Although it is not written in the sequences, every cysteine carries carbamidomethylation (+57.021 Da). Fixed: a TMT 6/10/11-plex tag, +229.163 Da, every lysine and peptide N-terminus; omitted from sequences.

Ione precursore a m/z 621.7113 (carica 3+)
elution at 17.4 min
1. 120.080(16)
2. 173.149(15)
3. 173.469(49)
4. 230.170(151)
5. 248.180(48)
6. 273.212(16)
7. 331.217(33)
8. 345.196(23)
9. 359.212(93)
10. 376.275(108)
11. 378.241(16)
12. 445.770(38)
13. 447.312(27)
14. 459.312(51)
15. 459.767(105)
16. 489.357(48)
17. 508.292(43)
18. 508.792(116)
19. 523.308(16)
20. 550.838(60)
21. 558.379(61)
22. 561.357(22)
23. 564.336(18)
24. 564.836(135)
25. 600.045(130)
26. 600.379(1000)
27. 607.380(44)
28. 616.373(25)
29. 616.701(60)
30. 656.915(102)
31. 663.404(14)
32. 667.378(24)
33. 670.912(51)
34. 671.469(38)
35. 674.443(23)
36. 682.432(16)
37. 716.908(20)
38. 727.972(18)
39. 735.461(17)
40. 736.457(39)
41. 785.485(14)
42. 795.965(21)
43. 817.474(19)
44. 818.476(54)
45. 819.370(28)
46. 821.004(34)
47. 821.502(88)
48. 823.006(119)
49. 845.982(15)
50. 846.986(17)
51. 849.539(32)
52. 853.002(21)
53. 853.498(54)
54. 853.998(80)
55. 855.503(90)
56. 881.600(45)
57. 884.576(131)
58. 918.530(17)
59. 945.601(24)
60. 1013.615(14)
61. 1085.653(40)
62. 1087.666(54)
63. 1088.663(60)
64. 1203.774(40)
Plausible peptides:
* DSKEPLIVM[Oxidation]K: high, 90%
Modifications: oxidation on M9
Chemical formula: C75[13C]12H150N15[15N]3O23S
Bond coverage: 6 of 9
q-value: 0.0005
Taxon: Chaetomium thermophilum
Neutral mass: 1862.112 Da
Order taken from the database: S2-E4, I7-V8
Assignments: 230.170 = tag ion, 345.196 = b1, 376.275 = y1, 459.312 = y2-64, 459.767 = b4^2, 508.292 = b5^2, 523.308 = y2, 558.379 = y3-64, 564.836 = b6^2, 600.379 = p-64^3, 670.912 = b8^2, 735.461 = y4, 881.600 = y6-64, 918.530 = b4, 945.601 = y6

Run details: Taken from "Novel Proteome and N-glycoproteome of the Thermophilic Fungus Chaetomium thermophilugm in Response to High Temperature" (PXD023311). Source organism: Thermochaetoides thermophila. Recorded for this sample: strain: CGMCC 3.17990; material: mycelium; medium: CCM medium; time: 3 days growth; temperature: 30, 50 and 55 °C mixed in one TMT set; fraction: 5. Proteins were proteolysed with trypsin. Note that the data were acquired on Q Exactive Plus with HCD fragmentation.